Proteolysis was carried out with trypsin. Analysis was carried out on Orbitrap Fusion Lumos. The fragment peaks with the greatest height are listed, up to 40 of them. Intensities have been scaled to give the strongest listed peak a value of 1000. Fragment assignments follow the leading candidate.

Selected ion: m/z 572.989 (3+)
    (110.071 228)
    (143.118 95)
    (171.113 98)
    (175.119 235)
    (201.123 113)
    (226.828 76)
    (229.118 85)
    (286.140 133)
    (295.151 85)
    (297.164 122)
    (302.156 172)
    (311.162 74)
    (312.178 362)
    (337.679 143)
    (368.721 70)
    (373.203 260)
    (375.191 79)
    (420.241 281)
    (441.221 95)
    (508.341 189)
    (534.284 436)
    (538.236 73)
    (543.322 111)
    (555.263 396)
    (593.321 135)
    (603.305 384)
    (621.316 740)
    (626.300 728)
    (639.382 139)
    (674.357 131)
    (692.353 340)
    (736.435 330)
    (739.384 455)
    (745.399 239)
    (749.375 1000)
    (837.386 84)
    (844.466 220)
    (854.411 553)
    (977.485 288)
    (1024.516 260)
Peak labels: 508.341 [y_2] | 639.382 [y_3] | 736.435 [y_4] | 368.721 [y_4^2] | 543.322 [b_2] | 674.357 [b_3] | 745.399 [b_4] | 373.203 [b_4^2] | 844.466 [b_5] | 110.071 [immonium H]
Interpretation: [TMTpro]-THMAVHPMGK[TMTpro], very high, 99%
Matched intensity: 19% | Backbone bonds with an ion: 7 of 9 | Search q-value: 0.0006 | Neutral mass: 1715.945 Da